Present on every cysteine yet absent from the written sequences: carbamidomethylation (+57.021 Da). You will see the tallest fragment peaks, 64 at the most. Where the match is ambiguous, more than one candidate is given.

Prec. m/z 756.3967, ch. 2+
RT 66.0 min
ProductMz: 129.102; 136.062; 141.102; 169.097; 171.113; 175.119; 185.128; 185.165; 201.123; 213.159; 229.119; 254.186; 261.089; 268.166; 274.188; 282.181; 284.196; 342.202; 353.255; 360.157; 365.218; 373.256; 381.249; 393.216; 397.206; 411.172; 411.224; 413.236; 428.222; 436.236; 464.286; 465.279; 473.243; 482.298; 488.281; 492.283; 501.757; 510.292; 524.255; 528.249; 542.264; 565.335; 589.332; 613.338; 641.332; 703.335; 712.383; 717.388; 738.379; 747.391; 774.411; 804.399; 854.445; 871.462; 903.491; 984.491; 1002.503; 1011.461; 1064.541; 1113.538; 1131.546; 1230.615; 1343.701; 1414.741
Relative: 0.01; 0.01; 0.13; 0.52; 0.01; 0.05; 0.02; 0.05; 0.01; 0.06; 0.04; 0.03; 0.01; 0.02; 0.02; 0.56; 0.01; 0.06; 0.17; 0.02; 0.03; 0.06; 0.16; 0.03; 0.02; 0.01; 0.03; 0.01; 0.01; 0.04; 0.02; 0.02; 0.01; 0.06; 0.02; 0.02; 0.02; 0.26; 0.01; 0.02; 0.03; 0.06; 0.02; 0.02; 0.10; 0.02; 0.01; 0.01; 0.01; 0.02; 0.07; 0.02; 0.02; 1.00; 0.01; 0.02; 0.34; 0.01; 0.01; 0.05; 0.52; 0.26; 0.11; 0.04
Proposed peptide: PALVEMPGQTDVVR
Chance of being right: 0.99
Other contenders: nothing close
PTMs: none; Intensity explained: 91%; Bonds covered: 13 of 13; Source protein: aldehyde dehydrogenase (NAD(+)) (F7D13_05380, A0ABX6EHR9); Protein positions: 382-395; Neutral mass: 1510.779 Da
Explained peaks: 175.119 (y(1)), 274.188 (y(2)), 373.256 (y(3)), 488.281 (y(4)), 589.332 (y(5)), 717.388 (y(6)), 774.411 (y(7)), 871.462 (y(8)), 436.236 (y(8)²⁺), 1002.503 (y(9)), 501.757 (y(9)²⁺), 1131.546 (y(10)), 1230.615 (y(11)), 1343.701 (y(12)), 1414.741 (y(13)), 169.097 (b(2)), 282.181 (b(3)), 381.249 (b(4)), 510.292 (b(5)), 641.332 (b(6)), 738.379 (b(7)), 984.491 (y(9)-H2O), 1113.538 (y(10)-H2O), 492.283 (b(5)-H2O), 141.102 (a(2)), 254.186 (a(3)), 353.255 (a(4)), 482.298 (a(5)), 613.338 (a(6)), 747.391 (prec-H2O²⁺), 185.128 (int AL), 185.165 (int LV-CO), 201.123 (int VE-CO), 213.159 (int LV), 229.119 (int VE), 261.089 (int EM), 284.196 (int ALV), 342.202 (int LVE), 360.157 (int VEM), 473.243 (int LVEM)

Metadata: The sample comes from Methylocystis hydrogenophila. Recorded for this sample: strain: SC2; material: cells. The sample was digested using trypsin. Measured on Q Exactive.